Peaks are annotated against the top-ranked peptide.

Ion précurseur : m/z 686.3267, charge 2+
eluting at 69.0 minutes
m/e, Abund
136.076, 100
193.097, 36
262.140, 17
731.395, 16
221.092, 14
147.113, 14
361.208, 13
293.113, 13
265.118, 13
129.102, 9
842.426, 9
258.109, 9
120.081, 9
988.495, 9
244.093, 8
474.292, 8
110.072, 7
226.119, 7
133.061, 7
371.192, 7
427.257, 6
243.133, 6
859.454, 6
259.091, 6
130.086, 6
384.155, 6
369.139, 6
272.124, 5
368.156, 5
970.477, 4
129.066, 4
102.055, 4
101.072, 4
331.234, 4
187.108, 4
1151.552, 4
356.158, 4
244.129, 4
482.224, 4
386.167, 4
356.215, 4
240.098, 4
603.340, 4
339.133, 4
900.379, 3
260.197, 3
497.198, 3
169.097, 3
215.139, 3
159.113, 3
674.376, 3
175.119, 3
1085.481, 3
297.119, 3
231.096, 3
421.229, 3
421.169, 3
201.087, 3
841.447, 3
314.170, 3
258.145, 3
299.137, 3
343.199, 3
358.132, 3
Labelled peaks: {"147.113": "y1", "262.140": "y2", "361.208": "y3", "474.292": "y4", "603.340": "y5", "674.376": "y6", "731.395": "y7", "859.454": "y8", "988.495": "y9", "1151.552": "y10", "221.092": "b2", "384.155": "b3", "129.102": "y1-18", "130.086": "y1-17", "244.129": "y2-18", "343.199": "y3-18", "841.447": "y8-18", "842.426": "y8-17", "421.229": "y8-18(2+)", "970.477": "y9-18", "193.097": "a2", "356.158": "a3", "129.066": "int GA", "201.087": "int AE", "215.139": "int EI-28", "240.098": "int EQ-18", "243.133": "int EI", "258.109": "int EQ", "265.118": "int YE-28", "293.113": "int YE", "314.170": "int AEI", "371.192": "int GAEI", "386.167": "int EQGA", "421.169": "int YEQ", "101.072": "immonium Q", "102.055": "immonium E", "136.076": "immonium Y"}
Sequences that fit:
* GYYEQGAEIVDK, probability 99%
Mods: none
Formula: C61H90N14O22
Calculated monoisotopic mass: 1370.6354 Da
Precursor error: +2.5 ppm
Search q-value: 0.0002
Taxon: Caenorhabditis elegans
Neutral mass: 1370.639 Da
Order not fixed by the main ion series: G1-Y2

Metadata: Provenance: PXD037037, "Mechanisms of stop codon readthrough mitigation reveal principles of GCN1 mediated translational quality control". The study covers Caenorhabditis elegans and Homo sapiens. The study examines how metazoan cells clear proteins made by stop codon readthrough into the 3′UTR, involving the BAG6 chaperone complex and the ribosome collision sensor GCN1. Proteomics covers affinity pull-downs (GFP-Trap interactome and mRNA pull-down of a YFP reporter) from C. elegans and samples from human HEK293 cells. The protease used was trypsin. Spectra from Q Exactive HF, fragmentation method HCD.